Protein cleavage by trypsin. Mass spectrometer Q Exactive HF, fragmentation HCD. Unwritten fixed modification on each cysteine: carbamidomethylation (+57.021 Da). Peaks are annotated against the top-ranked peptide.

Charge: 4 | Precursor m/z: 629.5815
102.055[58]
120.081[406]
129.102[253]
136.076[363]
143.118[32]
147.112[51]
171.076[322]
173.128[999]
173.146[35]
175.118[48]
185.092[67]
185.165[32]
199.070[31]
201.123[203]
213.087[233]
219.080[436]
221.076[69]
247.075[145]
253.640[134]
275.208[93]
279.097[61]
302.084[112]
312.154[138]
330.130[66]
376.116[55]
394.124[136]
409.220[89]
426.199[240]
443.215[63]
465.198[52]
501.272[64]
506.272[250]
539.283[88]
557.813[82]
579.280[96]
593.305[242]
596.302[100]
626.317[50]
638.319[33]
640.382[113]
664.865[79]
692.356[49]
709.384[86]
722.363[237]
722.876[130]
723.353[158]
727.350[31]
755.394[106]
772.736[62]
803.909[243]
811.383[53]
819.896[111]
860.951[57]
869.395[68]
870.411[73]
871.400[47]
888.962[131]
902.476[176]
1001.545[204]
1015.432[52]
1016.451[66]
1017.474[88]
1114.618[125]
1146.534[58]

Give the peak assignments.
147.112: y1 +K
275.208: y2 +K
640.382: y5 +HVE
755.394: y6 +D
902.476: y7 +F
1001.545: y8 +V
501.272: y8++
1114.618: y9 +I
557.813: y9++
664.865: y11++ +DV
722.363: y12++ +D
803.909: y13++ +Y
888.962: y15++ +GL
201.123: b2 +SL
626.317: b6
129.102: y1-H2O
173.128: a2
185.092: int(PD-CO)
213.087: int(PD)
279.097: int(YD)
312.154: int(PDV)
330.130: int(DDV)
394.124: int(YDD)
426.199: int(PDVN)
443.215: int(DDVI)
539.283: int(PDVNL)
596.302: int(PDVNLG)
102.055: E immonium
120.081: F immonium
136.076: Y immonium

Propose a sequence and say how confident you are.
SLPDVNLGLYDDVIVFDHVEKK (firm)
Probable second peptide in the scan: DMESFKEFFESPSFR (3+), giving y1 175.118, b2 247.075, b3 376.116, y3 409.220, y4 506.272, y5 593.305